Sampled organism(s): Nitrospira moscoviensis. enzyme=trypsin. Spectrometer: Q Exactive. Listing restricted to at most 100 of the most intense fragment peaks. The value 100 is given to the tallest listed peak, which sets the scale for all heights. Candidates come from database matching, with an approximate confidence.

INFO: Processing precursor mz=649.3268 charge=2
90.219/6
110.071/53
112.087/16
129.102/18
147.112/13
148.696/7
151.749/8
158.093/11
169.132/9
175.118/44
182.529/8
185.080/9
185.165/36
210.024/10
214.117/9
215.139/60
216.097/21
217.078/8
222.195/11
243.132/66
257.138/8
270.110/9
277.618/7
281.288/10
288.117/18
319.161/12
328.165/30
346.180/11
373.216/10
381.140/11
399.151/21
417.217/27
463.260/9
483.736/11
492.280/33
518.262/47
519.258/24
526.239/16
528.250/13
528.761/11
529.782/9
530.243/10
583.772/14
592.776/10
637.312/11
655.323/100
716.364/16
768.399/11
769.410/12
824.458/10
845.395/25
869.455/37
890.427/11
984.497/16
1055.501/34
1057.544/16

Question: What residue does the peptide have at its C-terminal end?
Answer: Arginine (R).

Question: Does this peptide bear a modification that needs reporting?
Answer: Negative.

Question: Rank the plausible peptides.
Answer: IEADTIHTAGNR (99%)

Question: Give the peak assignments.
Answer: y1 = 175.12, y3 = 346.18, y4 = 417.22, y5 = 518.26, y6 = 655.32, y6++ = 328.17, y7 = 768.40, y8 = 869.46, y11++ = 592.78, b2 = 243.13, b5 = 530.24, y1-NH3 = 158.09, y6-H2O = 637.31, y6-H2O++ = 319.16, y9-H2O++ = 483.74, y10-H2O++ = 519.26, y11-H2O++ = 583.77, a2 = 215.14, DT internal = 217.08, ADT internal = 288.12, Imm-H = 110.07, Imm-R-NH3 = 112.09

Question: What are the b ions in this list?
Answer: b2 and b5.